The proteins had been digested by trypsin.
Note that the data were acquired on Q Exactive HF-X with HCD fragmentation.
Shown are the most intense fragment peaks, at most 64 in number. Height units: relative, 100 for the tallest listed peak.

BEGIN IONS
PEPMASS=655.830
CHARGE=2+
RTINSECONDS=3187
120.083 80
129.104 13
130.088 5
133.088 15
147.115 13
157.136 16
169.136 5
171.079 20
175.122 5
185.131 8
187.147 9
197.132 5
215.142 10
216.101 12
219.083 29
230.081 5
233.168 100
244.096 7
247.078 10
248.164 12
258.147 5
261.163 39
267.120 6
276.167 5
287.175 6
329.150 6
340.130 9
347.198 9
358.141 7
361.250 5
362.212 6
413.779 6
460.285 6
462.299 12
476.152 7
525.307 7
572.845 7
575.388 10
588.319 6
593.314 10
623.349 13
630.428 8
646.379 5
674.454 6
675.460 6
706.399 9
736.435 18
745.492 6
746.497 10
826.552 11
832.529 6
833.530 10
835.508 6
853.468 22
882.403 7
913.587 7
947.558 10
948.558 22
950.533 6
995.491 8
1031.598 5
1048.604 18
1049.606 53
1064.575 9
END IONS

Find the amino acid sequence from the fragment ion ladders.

In neutral form, the 2+ precursor at m/z 655.830 has a mass of 1309.645 Da.

y ladder, read from the C-terminal end, beginning with water plus a proton (19.018):
y1 147.115: +128.097 = K
y3 347.198: +200.083 = a gap (could be A + E, in either order)
y4 460.285: +113.087 = L/I
y5 623.349: +163.064 = Y
y6 736.435: +113.086 = L/I
y7 835.508: +99.073 = V
y8 950.533: +115.025 = D
y9 1064.575: +114.042 = N
Interval from the last y ion to the full peptide (MH+): 246.08 = a gap (could be D + M, in either order)

We read the b series from the N-terminus, starting from a proton (1.007):
b2 247.078: +246.071 = a gap (could be D + M, in either order)
b4 476.152: +229.074 = a gap (could be D + N, in either order)

These singly charged ions give only part of the sequence: {246.071}NDVLYL{200.083}K. L stands for leucine or isoleucine, which have the same mass.

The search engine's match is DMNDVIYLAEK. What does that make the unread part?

246.071 Da is DM, whose residues add up to 246.067.
200.083 Da is AE, whose residues add up to 200.080.
Whole peptide: calculated 1309.622 Da, measured 1309.645.

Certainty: 99%
Peak identities: [(129.104, "y1-H2O"), (130.088, "y1-NH3"), (147.115, "y1"), (219.083, "a2"), (247.078, "b2"), (258.147, "y2-H2O"), (347.198, "y3"), (460.285, "y4"), (476.152, "b4"), (623.349, "y5"), (736.435, "y6"), (835.508, "y7"), (950.533, "y8"), (1064.575, "y9")]
Likely also present: ENNVFIFEAAR (2+, m/z 655.34): y1 175.122, b2 244.096, b3 358.141, y5 593.314, y6 706.399, y7 853.468